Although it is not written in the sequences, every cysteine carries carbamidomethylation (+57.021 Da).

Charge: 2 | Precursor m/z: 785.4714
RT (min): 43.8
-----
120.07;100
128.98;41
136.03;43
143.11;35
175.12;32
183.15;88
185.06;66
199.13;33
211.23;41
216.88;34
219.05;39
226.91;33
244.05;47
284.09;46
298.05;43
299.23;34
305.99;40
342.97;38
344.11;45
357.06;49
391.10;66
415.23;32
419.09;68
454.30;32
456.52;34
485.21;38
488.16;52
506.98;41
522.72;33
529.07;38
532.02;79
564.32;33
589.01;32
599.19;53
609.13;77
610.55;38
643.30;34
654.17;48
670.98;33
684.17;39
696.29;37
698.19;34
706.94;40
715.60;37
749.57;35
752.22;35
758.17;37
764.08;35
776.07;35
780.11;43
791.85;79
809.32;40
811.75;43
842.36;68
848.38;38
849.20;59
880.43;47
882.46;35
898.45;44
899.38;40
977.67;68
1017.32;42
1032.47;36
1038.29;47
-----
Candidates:
#1 [Gln->pyro-Glu]-QPPLLLNLVNQLPK | 99%
Modified residues: cyclisation to pyroglutamate on the N-terminus | Molecular formula: C74H124N18O19 | Explained intensity: 13% | Bonds covered: 7 of 13 | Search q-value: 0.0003 | Measured neutral mass: 1568.928 Da | Order not shown by the fragments: Q1-P3, L5-L8, P13-K14
Peak assignments:
419.09  b4
599.19  y5
357.06  y3
244.05  y2
128.98  y1-H2O
305.99  b3
485.21  y4
698.19  y6

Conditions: The study covers Drosophila melanogaster and Homo sapiens. Experimental condition: strain: S2. For digestion, trypsin was used. The instrument was Orbitrap Fusion. The fragment scans are low resolution (about ±0.5 m/z).